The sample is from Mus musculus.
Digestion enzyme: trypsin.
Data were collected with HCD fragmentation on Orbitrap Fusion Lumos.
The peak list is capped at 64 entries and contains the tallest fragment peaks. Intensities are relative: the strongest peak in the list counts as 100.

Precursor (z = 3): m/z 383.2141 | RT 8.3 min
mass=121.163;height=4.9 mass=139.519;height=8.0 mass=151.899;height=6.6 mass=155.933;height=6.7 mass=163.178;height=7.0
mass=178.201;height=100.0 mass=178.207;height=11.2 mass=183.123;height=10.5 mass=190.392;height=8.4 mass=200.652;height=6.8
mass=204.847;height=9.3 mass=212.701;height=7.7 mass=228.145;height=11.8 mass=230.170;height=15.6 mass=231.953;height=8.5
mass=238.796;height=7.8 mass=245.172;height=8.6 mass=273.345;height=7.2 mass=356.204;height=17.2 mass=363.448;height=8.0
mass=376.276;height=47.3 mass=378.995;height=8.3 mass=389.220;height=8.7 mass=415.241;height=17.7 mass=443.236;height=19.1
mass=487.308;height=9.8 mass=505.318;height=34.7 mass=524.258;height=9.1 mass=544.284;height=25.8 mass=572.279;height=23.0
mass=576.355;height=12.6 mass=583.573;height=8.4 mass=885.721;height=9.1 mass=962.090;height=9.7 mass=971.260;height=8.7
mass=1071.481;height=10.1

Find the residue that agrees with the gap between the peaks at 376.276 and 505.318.
The interval measures 129.042 and matches glutamate (E), residue mass 129.043.

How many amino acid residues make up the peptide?
The peptide has 8 residues.

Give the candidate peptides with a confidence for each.
RAQSEAEK[TMT6plex]
Estimated confidence: near certain

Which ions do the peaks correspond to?
- 228.145: b2
- 230.170: intact tag
- 356.204: b3
- 376.276: y1
- 415.241: a4
- 443.236: b4
- 487.308: y2-H2O
- 505.318: y2
- 544.284: a5
- 572.279: b5
- 576.355: y3

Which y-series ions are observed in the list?
y1, y2 and y3.